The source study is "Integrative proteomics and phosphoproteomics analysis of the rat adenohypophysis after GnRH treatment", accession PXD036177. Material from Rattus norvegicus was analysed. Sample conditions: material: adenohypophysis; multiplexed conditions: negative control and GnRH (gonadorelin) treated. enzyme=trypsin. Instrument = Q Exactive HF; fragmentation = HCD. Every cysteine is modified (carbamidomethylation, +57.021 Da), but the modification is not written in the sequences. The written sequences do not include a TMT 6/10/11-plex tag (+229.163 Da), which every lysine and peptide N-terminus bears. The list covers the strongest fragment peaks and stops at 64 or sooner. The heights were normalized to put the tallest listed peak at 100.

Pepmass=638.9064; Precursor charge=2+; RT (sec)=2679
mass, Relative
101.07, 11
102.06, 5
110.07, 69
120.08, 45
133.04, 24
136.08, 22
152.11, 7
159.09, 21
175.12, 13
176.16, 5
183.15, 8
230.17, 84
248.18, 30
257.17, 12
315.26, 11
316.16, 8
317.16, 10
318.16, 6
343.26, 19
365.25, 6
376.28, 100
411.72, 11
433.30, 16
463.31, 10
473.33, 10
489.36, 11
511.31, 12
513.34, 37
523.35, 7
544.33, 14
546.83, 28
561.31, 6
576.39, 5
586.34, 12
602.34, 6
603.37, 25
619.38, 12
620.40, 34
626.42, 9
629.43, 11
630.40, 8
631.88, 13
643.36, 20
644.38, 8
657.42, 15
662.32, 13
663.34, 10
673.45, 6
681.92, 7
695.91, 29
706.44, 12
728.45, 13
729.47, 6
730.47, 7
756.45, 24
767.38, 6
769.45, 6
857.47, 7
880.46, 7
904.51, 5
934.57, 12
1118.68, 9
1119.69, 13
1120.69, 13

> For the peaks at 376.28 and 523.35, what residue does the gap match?
The interval measures 147.07 and matches phenylalanine (F), residue mass 147.07.

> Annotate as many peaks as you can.
m/z 376.28: y1
m/z 523.35: y2
m/z 620.40: y3
m/z 934.57: y6
m/z 343.26: b1
m/z 544.33: b3
m/z 657.42: b4
m/z 603.37: y3-17
m/z 315.26: a1
m/z 629.43: a4
m/z 120.08: immonium F
m/z 230.17: cleaved tag

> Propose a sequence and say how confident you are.
ISNLPFK
Confidence: 90%

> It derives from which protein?
RNA binding motif protein 12B (Rbm12b, D3ZM54), residues 771 to 777 (other genes whose proteins hold it: 1).

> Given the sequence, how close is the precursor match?
We calculate m/z 638.9051, so the error is +2.0 ppm.

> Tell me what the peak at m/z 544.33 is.
The ion b3 accounts for m/z 544.33: the first 3 residues (ISN), charge 1+.